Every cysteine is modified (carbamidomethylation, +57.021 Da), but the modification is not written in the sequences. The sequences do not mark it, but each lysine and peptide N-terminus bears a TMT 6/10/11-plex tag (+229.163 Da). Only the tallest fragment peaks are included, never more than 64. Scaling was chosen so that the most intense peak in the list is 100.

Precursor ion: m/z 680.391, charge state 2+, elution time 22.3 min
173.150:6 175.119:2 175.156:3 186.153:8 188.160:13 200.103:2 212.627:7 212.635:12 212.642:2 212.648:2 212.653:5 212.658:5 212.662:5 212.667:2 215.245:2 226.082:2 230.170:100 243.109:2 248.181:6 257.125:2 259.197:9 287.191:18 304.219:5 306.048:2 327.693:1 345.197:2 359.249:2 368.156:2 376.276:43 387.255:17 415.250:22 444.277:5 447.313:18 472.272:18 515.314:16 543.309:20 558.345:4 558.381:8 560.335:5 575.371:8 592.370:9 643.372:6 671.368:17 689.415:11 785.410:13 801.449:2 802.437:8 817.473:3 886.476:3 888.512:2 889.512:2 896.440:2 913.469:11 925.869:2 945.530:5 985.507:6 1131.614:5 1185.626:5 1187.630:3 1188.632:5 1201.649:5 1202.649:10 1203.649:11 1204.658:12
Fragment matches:
376.276,y_1 +K
447.313,y_2 +A
575.371,y_3 +Q
689.415,y_4 +N
817.473,y_5 +Q
888.512,y_6 +A
945.530,y_7 +G
287.191,b_1 +G
415.250,b_2 +Q
472.272,b_3 +G
543.309,b_4 +A
671.368,b_5 +Q
785.410,b_6 +N
913.469,b_7 +Q
359.249,y_1-NH3
558.345,y_3-NH3
896.440,b_7-NH3
259.197,a_1
387.255,a_2
444.277,a_3
515.314,a_4
643.372,a_5
200.103,internal AQ
243.109,internal QN
257.125,internal QGA
230.170,tag ion
Interpretation: GQGAQNQAK
Confidence: 0.99
Calculated mass: 1358.7672 Da
Share of listed intensity explained: 66%
Backbone bonds with an ion: 8 of 8
Taxon: Mus musculus
Observed mass: 1358.767 Da

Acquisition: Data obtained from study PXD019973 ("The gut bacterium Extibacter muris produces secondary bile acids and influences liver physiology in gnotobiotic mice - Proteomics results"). Species: Mus musculus. Conditions of this sample: material: liver. Cleaved with trypsin. Tandem mass spectra were obtained on Q Exactive HF.